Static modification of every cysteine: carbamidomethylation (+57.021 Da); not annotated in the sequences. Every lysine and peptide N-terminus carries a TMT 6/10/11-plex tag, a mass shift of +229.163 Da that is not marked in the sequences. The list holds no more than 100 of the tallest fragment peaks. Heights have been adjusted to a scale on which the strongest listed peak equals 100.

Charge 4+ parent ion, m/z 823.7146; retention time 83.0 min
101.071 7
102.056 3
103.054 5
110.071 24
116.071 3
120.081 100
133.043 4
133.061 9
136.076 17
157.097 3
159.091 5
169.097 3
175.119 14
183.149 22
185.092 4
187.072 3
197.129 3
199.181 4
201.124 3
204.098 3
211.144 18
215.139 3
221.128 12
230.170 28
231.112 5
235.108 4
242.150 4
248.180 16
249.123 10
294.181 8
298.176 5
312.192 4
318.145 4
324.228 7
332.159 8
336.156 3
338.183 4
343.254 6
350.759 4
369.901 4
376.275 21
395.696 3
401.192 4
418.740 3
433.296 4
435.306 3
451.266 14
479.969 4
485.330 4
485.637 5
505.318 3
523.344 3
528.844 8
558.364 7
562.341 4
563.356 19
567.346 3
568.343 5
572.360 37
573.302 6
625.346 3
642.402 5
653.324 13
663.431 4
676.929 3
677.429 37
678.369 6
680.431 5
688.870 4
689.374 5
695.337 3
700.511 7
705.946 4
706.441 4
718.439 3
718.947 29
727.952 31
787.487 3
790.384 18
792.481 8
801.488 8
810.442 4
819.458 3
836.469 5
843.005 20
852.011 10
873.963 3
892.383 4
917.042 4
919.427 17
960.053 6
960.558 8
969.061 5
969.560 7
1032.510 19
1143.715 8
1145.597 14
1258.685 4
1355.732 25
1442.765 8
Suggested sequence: IKPATSSPLTFTFSPILLEHSDLYR
Probability: 99%
Modifications: only the fixed ones
Calculated monoisotopic mass: 3290.8320 Da
Precursor mass error: -0.8 ppm
Matched intensity: 78%
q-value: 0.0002
Species: Oreochromis niloticus
Precursor neutral mass: 3290.829 Da
Annotated peaks: [(102.06, "imm. E"), (110.07, "imm. H"), (120.08, "imm. F"), (136.08, "imm. Y"), (157.10, "int. SP-CO"), (169.10, "int. PA"), (175.12, "y1"), (183.15, "int. PL-CO"), (185.09, "int. SP"), (197.13, "int. LT-H2O"), (211.14, "int. PL"), (215.14, "int. LT"), (221.13, "int. TF-CO"), (230.17, "cleaved tag"), (231.11, "int. TF-H2O"), (235.11, "int. FS"), (249.12, "int. TF"), (294.18, "int. PLT-H2O"), (298.18, "int. SPL"), (312.19, "int. PLT"), (318.15, "int. TFS-H2O"), (324.23, "int. PIL"), (332.16, "int. FSP"), (336.16, "int. TFS"), (338.18, "y2"), (343.25, "b1"), (350.76, "b2^2"), (395.70, "y6^2"), (451.27, "y3"), (485.33, "b5^2"), (528.84, "b6^2"), (563.36, "b7-H2O^2"), (572.36, "b7^2"), (573.30, "y9^2"), (653.32, "y5"), (677.43, "b9^2"), (678.37, "y11^2"), (700.51, "b2"), (718.95, "b10-H2O^2"), (727.95, "b10^2"), (790.38, "y6"), (792.48, "b11-H2O^2"), (801.49, "b11^2"), (819.46, "parent-NH3^4"), (843.01, "b12-H2O^2"), (852.01, "b12^2"), (919.43, "y7"), (960.05, "b14-H2O^2"), (960.56, "b14-H2O^2 M+1"), (969.06, "b14^2"), (969.56, "b14^2 M+1"), (1032.51, "y8"), (1143.72, "b7"), (1145.60, "y9"), (1258.69, "y10"), (1355.73, "y11"), (1442.77, "y12")]

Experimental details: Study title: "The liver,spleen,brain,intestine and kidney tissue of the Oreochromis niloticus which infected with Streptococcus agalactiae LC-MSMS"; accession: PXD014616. Derived from Oreochromis niloticus niloticus. Digestion protease: trypsin. Instrument: Q Exactive (fragmentation by HCD).